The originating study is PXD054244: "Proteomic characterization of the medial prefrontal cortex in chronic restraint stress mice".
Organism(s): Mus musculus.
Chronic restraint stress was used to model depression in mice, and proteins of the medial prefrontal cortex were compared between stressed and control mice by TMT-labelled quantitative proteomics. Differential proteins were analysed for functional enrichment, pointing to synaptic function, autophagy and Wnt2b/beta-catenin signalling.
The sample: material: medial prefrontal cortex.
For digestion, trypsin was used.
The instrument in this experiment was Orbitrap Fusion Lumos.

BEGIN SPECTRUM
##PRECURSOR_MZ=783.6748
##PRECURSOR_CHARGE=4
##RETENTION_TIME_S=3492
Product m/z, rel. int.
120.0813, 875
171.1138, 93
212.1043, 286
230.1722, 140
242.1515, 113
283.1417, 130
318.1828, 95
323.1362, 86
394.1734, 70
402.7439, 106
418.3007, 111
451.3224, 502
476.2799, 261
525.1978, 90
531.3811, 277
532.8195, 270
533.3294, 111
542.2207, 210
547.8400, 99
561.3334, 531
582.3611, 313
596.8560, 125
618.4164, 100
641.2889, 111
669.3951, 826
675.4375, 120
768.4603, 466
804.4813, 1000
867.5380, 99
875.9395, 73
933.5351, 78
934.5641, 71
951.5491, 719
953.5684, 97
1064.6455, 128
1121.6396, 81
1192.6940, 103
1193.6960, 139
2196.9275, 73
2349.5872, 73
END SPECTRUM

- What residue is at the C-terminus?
  Lysine (K).

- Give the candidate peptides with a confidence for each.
  * (tmtpro)-LISGEFIGALAMSEPNAGSDVVSMK(tmtpro), 99%

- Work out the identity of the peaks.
  y1 at 451.3224, y2 at 582.3611, y3 at 669.3951, y4 at 768.4603, y5 at 867.5380, b1 at 418.3007, b2 at 531.3811, b3 at 618.4164, b4 at 675.4375, b5 at 804.4813, b6 at 951.5491, b7 at 1064.6455, b9 at 1192.6940, b6-H2O at 933.5351, int(IG) at 171.1138, int(PN) at 212.1043, int(IGA) at 242.1515, int(PNA) at 283.1417, int(FIG) at 318.1828, int(PNAGSD) at 542.2207, immonium F at 120.0813, b9 iso1 at 1193.6960

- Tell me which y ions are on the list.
  y1, y2, y3, y4 and y5.

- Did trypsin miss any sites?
  No.

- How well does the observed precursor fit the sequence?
  Against the calculated m/z of 783.6708, the error is +5.1 ppm.

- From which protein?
  Isovaleryl-CoA dehydrogenase, mitochondrial (Ivd, Q9JHI5), residues 154 to 178.